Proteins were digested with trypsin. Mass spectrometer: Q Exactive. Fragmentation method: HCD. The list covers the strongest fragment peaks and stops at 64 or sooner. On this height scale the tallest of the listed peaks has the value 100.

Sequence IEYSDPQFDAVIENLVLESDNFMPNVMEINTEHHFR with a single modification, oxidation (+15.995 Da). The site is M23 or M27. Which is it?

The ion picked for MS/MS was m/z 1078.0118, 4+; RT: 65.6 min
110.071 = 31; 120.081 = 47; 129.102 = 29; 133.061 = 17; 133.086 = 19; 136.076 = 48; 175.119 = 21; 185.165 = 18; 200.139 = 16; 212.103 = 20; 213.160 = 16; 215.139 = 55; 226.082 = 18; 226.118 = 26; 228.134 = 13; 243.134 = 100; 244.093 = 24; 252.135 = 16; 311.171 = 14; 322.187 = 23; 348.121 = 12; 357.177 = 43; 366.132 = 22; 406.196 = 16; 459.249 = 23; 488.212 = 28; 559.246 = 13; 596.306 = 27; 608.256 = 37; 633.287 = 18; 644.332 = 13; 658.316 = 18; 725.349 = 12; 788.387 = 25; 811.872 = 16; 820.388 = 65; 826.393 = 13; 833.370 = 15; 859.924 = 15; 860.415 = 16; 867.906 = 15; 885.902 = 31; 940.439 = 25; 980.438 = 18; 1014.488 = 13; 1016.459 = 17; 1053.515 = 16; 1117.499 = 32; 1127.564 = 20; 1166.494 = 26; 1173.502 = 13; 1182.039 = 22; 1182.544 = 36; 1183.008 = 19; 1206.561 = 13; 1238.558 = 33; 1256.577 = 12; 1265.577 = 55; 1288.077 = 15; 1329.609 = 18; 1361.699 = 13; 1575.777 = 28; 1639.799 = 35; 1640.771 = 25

What is seen for y13++ at 820.388 and y10+ at 1329.609 fits M27 and does not fit M23. Localized to M27: IEYSDPQFDAVIENLVLESDNFMPNVM(+15.99)EINTEHHFR.

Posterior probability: 99%
Peaks accounted for:
175.119,y1+
322.187,y2+
459.249,y3+
596.306,y4+
725.349,y5+
826.393,y6+
940.439,y7+
1053.515,y8+
1182.544,y9+
1329.609,y10+
820.388,y13++
885.902,y14++
1016.459,y16++
1117.499,y18++
1238.558,y20++
1288.077,y21++
243.134,b2+
406.196,b3+
608.256,b5+
833.370,b7+
980.438,b8+
1166.494,b10+
1265.577,b11+
788.387,y13-CH4SO++
811.872,y13-NH3++
1173.502,y19-NH3++
1206.561,y20-CH4SO++
215.139,a2+
185.165,internal VI-CO
200.139,internal NL-CO
212.103,internal PN
213.160,internal VI
226.082,internal EN-H2O
226.118,internal PQ
228.134,internal NL
244.093,internal EN
311.171,internal PNV
348.121,internal YSD-H2O
357.177,internal IEN
366.132,internal YSD
488.212,internal DPQF
658.316,internal PQFDAV
110.071,immonium H
120.081,immonium F
136.076,immonium Y